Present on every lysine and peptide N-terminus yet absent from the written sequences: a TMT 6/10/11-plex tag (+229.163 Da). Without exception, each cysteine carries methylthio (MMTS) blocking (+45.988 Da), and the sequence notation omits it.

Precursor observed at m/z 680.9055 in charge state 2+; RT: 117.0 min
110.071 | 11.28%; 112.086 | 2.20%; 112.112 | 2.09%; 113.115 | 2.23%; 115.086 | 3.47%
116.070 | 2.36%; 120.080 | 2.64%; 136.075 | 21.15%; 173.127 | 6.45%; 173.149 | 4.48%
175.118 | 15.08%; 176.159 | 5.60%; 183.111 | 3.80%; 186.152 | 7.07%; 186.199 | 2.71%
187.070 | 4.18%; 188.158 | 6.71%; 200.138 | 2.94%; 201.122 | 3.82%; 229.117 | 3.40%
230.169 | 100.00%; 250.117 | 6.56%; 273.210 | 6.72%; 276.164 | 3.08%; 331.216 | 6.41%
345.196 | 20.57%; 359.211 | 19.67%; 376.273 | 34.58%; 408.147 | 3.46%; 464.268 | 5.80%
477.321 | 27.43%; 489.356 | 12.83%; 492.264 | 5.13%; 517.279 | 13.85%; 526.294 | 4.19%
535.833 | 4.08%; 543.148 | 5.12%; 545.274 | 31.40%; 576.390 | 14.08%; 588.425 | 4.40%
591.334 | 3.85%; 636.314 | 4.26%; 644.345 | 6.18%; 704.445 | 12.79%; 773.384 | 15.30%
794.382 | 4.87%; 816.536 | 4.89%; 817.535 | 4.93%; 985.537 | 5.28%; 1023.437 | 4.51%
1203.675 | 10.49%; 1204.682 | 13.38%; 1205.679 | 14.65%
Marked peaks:
  230.169 whole tag
  331.216 a1
  359.211 b1
  376.273 y1
  489.356 y2
  517.279 a3
  545.274 b3
  588.425 y3
  644.345 b4
  773.384 b5
  816.536 y5
  817.535 y5 13C
  985.537 b7
Top candidate: EGEVEVLK 0.99
Elemental formula: C55[13C]8H107N11[15N]2O19
Error: -3.7 ppm
Intensity explained: 47%
Bond coverage: 6 of 7
Neutral mass: 1359.796 Da
Residues whose order the peaks leave open: G2-E3

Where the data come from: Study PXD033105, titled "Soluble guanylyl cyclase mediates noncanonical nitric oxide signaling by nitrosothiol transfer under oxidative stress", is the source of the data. Organisms in this study: Mus musculus and Rattus norvegicus. Proteolysis: trypsin. The mass spectrometer was Q Exactive HF.